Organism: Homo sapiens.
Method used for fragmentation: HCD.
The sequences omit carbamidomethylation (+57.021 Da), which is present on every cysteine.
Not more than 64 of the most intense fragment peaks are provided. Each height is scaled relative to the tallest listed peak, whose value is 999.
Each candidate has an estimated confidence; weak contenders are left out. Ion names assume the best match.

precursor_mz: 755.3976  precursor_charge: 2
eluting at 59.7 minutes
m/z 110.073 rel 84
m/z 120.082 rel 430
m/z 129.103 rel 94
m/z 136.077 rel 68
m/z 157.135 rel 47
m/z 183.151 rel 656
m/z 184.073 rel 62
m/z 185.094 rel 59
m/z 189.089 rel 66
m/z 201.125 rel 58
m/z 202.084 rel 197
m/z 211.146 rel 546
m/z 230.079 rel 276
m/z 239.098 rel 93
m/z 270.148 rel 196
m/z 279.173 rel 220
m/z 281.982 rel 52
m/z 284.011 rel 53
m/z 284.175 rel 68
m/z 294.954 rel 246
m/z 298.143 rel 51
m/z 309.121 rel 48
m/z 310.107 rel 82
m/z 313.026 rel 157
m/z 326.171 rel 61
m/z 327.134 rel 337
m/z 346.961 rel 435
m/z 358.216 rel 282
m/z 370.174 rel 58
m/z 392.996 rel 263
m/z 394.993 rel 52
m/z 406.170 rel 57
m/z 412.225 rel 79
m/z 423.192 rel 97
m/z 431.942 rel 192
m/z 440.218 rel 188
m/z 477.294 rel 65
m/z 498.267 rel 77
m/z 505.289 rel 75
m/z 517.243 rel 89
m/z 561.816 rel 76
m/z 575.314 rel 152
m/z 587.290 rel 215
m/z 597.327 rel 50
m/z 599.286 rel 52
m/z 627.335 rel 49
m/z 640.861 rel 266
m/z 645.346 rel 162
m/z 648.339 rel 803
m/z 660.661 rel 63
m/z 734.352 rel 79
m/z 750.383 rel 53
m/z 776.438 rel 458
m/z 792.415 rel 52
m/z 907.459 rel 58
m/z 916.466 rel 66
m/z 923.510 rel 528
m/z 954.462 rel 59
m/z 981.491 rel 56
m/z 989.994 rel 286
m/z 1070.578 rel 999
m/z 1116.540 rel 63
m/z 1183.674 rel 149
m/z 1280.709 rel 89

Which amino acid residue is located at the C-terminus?
L/I, that is, leucine or isoleucine.

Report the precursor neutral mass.
With 1.00728 as the proton mass, (m/z − 1.00728) × 2 = 1508.781 Da.

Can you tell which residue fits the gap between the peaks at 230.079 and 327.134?
Peak-to-peak difference 97.055; matches proline (P), residue mass 97.053.

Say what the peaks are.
[(279.173, "y2+ +FL"), (648.339, "y6+"), (776.438, "y7+ +K"), (923.510, "y8+ +F"), (1070.578, "y9+ +F"), (1183.674, "y10+ +L"), (1280.709, "y11+ +P"), (640.861, "y11++"), (230.079, "b2+ +ND"), (327.134, "b3+ +P"), (440.218, "b4+ +L"), (587.290, "b5+ +F"), (734.352, "b6+ +F"), (309.121, "b3-H2O+"), (310.107, "b3-NH3+"), (423.192, "b4-NH3+"), (202.084, "a2+"), (412.225, "a4+"), (183.151, "int(PL-CO)"), (211.146, "int(PL)"), (358.216, "int(PLF)"), (370.174, "int(PGSQ)"), (505.289, "int(PLFF)"), (517.243, "int(PGSQF)"), (120.082, "imm. F")]

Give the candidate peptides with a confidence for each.
NDPLFFKPGSQFL - firm

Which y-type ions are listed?
y2, y6, y7, y8, y9, y10 and y11.